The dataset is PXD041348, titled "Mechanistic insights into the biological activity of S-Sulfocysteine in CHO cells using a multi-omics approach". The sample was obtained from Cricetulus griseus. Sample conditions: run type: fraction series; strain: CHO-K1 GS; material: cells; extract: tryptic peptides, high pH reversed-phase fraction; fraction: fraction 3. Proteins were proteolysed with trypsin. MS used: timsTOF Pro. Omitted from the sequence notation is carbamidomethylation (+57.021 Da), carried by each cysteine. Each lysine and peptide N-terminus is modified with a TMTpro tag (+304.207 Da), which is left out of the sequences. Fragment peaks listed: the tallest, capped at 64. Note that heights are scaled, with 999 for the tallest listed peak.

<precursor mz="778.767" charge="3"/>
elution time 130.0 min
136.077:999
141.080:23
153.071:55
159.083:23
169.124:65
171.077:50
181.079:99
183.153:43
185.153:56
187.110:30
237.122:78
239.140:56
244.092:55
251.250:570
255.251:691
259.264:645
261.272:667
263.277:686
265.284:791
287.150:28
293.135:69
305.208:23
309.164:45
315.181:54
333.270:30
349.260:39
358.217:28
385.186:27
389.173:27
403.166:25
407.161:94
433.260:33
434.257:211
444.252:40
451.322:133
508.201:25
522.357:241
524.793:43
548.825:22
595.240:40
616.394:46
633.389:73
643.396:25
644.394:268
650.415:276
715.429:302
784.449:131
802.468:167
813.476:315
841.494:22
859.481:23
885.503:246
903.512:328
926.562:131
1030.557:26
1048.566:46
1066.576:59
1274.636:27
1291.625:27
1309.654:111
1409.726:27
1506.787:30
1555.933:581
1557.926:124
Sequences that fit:
  EPLASTYQDVLYQAK: 0.99
Formula: C94[13C]14H170N20[15N]4O32
Calculated monoisotopic mass: 2333.2764 Da
Bonds covered: 12 of 14
Measured neutral mass: 2333.279 Da
Termini: one end was not made by the enzyme
Stretches of unproven order: P2-L3, Q8-D9
Explained peaks: 451.322 y1 | 522.357 y2 | 650.415 y3 | 813.476 y4 | 926.562 y5 | 434.257 b1 | 644.394 b3 | 715.429 b4 | 802.468 b5 | 903.512 b6 | 1066.576 b7 | 1309.654 b9 | 633.389 y3-NH3 | 784.449 b5-H2O | 885.503 b6-H2O | 1048.566 b7-H2O | 616.394 a3 | 508.201 int. TYQD | 136.077 imm(Y)